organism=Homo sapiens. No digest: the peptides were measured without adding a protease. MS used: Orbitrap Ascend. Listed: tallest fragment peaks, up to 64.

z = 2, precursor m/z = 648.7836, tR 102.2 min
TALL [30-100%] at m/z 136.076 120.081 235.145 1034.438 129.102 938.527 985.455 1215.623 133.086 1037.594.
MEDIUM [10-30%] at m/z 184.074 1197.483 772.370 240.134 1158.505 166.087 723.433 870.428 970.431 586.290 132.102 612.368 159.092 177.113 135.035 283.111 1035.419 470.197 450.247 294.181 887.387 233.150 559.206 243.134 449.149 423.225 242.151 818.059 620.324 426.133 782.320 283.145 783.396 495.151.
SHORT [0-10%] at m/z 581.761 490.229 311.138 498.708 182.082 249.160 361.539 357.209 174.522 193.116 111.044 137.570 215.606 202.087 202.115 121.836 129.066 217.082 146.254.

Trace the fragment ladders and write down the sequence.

Precursor (2+) at m/z 648.7836: neutral mass 1295.553 Da.

y ions, from the C-terminus, starting at water plus a proton (19.018):
y1 166.087: +147.069 = F
y2 294.181: +128.094 = K
y3 423.225: +129.044 = E
y4 586.290: +163.065 = Y
y5 772.370: +186.080 = W
y6 887.387: +115.017 = D
y7 1034.438: +147.051 = M(+15.99)
y8 1197.483: +163.045 = Y
Step from the last y ion to MH+: 99.08 = V

With a calculated mass of 1295.553 Da, VYM[Oxidation]DWYEKF is the matched peptide.

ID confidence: confident, 99%
Fragment annotation: {"136.076": "imm Y", "120.081": "imm F", "235.145": "a2", "1034.438": "y7", "1197.483": "y8", "772.370": "y5", "166.087": "y1", "970.431": "y7-64", "586.290": "y4", "159.092": "imm W", "294.181": "y2", "887.387": "y6", "449.149": "int(M[Oxidation]DW)", "423.225": "y3", "426.133": "int(YM[Oxidation]D)"}